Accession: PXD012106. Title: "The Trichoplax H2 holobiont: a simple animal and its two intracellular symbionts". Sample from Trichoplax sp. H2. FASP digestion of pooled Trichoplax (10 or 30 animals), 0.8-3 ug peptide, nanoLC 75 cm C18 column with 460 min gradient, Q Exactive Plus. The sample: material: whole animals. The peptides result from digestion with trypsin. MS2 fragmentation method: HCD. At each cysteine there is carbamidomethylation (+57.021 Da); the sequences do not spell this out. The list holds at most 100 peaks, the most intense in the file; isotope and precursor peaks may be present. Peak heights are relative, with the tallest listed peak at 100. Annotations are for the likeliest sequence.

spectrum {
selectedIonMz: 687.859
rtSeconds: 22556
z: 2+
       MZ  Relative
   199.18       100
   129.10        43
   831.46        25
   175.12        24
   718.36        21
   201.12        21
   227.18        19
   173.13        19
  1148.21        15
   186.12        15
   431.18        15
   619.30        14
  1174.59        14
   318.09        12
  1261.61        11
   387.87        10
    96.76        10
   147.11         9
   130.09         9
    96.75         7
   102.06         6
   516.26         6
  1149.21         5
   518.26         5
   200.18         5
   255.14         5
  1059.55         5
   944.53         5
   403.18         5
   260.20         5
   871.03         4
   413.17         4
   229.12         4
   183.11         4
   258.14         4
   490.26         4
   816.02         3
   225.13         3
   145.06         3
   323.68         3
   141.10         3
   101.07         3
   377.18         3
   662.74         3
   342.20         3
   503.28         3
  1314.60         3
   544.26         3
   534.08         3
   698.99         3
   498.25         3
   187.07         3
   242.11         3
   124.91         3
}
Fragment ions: 831.46 = y7, 175.12 = y1, 718.36 = y6, 201.12 = b2, 173.13 = a2, 431.18 = b4, 619.30 = y5, 1174.59 = y10, 318.09 = SDD internal, 1261.61 = y11, 102.06 = imm(E), 516.26 = a5, 1059.55 = y9, 944.53 = y8, 403.18 = a4, 413.17 = b4-H2O, 183.11 = b2-H2O, 490.26 = y4, 377.18 = y3, 544.26 = b5
Proposed peptide: ISDDLLVELSDR
ID confidence: almost certain
Formula: C58H99N15O23; Backbone bonds with an ion: 10 of 11; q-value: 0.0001; Measured neutral mass: 1373.703 Da